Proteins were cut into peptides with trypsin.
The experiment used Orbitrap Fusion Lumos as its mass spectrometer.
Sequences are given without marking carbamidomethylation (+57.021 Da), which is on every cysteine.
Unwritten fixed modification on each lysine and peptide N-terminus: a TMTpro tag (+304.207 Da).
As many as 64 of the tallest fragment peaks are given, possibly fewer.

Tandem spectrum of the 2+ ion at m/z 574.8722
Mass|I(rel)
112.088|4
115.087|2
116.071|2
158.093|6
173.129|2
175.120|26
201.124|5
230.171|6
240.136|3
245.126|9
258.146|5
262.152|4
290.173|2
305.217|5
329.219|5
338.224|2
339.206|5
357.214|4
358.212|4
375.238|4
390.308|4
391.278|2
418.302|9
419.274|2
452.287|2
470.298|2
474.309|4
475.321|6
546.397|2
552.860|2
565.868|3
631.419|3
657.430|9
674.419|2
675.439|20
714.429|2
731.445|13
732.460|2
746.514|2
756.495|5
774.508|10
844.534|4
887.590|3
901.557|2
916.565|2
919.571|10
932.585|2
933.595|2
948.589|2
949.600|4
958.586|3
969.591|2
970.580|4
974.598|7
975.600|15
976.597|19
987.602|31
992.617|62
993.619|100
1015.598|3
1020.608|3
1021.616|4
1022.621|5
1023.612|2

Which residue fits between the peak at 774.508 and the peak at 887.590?
The gap amounts to 113.082; the matching residue is leucine or isoleucine (L/I) at residue mass 113.084.

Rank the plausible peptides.
IGVTVLSR
Chance of being right: 0.98

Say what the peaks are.
112.09: immonium R-NH3, 158.09: y_1-NH3, 175.12: y_1, 240.14: internal GVT-H2O, 245.13: y_2-NH3, 258.15: internal GVT, 262.15: y_2, 305.22: intact tag, 357.21: internal GVTV, 358.21: y_3-NH3, 375.24: y_3, 390.31: a_1, 418.30: b_1, 474.31: y_4, 475.32: b_2, 546.40: a_3, 565.87: prec-H2O²⁺, 657.43: b_4-H2O, 674.42: y_6, 675.44: b_4, 731.45: y_7, 746.51: a_5, 756.50: b_5-H2O, 774.51: b_5, 887.59: b_6

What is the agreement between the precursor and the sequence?
Calculated m/z: 574.8698; error: +4.3 ppm.